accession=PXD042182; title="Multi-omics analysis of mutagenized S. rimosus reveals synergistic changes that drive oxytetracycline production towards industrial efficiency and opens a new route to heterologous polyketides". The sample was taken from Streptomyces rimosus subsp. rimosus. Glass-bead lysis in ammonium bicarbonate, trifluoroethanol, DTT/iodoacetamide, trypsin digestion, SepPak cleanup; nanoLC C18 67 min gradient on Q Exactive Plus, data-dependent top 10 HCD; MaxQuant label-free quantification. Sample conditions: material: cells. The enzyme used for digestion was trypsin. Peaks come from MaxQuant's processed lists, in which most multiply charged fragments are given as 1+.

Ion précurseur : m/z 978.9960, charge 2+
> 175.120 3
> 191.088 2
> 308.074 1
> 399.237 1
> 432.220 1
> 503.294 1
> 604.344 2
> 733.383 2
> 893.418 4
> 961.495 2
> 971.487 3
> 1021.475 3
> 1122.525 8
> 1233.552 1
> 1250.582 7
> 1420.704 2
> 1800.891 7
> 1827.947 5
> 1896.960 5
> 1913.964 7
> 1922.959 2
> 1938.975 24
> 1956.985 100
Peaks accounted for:
  175.120 y1
  399.237 b3
  961.495 y8
  1827.947 y16
  1956.985 precursor
Match: EIRPTAAEQEEAGRFPR
Assignment confidence: very likely, 90%
Mods: none; Elemental formula: C83H133N27O28; Precursor error: -2.0 ppm; Share of listed intensity explained: 58%; Bonds covered: 4 of 16; Source protein: Acyl-CoA dehydrogenase (acdA1, A0ABY3YTN0); Position in protein: 32-48; Organism: Streptomyces rimosus; Neutral mass: 1955.977 Da; Order not fixed by the main ion series: I2-R3, P4-Q9, E10-P16